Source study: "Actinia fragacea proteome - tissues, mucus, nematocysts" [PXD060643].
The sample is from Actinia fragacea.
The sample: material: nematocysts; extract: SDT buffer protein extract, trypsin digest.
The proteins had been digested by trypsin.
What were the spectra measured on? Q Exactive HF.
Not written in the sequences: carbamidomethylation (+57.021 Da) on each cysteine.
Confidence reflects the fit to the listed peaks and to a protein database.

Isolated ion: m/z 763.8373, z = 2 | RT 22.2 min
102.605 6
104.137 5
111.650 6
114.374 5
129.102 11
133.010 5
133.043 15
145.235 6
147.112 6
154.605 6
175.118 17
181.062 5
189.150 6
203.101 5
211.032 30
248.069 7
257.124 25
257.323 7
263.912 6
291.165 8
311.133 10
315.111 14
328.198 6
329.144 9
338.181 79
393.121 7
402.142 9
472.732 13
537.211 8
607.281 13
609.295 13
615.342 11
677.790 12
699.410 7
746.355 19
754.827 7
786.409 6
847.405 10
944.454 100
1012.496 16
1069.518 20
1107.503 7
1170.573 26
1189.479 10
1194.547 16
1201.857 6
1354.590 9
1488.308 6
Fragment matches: y8 (944.454); y2 (338.181); y6 (746.355); y1 (175.118); y10 (1194.547); immonium C(cam) (133.043); b3-H2O (315.111); int PTHGVD (607.281); y8++ (472.732); y5 (609.295); y11++ (677.790); b11 (1189.479); y7 (847.405); b4-H2O (402.142); y11 (1354.590); int CS (248.069); p-H2O++ (754.827)
Match: ATCSYPTHGVDYR (prob. 99%)
PTMs: only the fixed ones
Chemical formula: C65H95N19O22S
Monoisotopic mass: 1525.6620 Da
Backbone bonds with an ion: 8 of 12
Neutral mass: 1525.660 Da